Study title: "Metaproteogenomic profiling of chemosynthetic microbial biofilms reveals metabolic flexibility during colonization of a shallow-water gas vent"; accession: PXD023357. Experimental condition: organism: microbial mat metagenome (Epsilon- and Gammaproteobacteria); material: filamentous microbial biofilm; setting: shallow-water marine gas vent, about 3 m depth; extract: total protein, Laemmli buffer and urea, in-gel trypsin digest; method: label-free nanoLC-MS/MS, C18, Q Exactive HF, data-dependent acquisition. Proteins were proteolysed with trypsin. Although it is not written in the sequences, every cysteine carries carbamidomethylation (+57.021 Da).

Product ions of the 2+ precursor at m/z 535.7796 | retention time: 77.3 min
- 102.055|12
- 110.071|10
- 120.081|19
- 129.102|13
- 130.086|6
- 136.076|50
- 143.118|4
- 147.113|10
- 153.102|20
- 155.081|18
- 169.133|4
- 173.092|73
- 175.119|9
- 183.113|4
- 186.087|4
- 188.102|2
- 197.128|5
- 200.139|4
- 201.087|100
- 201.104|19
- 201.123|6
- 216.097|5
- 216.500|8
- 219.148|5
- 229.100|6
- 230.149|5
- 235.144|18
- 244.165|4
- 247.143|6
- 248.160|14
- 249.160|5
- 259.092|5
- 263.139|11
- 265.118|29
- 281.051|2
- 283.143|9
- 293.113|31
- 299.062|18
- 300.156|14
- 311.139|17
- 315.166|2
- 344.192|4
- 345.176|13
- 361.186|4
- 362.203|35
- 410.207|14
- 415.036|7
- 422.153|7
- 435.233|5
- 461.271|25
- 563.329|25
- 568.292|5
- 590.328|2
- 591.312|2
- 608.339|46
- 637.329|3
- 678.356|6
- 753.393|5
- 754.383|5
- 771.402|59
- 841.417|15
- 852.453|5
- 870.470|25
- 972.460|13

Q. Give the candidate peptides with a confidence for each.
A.
  AEVYFVNTK	99%

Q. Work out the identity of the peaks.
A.
y1: 147.113
y2: 248.160
y3: 362.203
y4: 461.271
y5: 608.339
y6: 771.402
y7: 870.470
b2: 201.087
b3: 300.156
y1-H2O: 129.102
y1-NH3: 130.086
y2-H2O: 230.149
y3-H2O: 344.192
y3-NH3: 345.176
y5-H2O: 590.328
y5-NH3: 591.312
y6-H2O: 753.393
y6-NH3: 754.383
y7-H2O: 852.453
a2: 173.092
internal-NT-CO: 188.102
internal-NT: 216.097
internal-FV-CO: 219.148
internal-VY-CO: 235.144
internal-FV: 247.143
internal-VY: 263.139
internal-YF-CO: 283.143
internal-YF: 311.139
internal-VNT: 315.166
internal-FVN: 361.186
internal-VYF: 410.207
E immonium: 102.055
F immonium: 120.081
Y immonium: 136.076

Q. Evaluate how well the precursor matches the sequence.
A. Theoretical m/z = 535.7795, thus error = +0.2 ppm.

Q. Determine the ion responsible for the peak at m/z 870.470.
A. At m/z 870.470 the ion is y7, which denotes the last 7 residues (VYFVNTK), charge 1+.

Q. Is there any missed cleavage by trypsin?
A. It has none.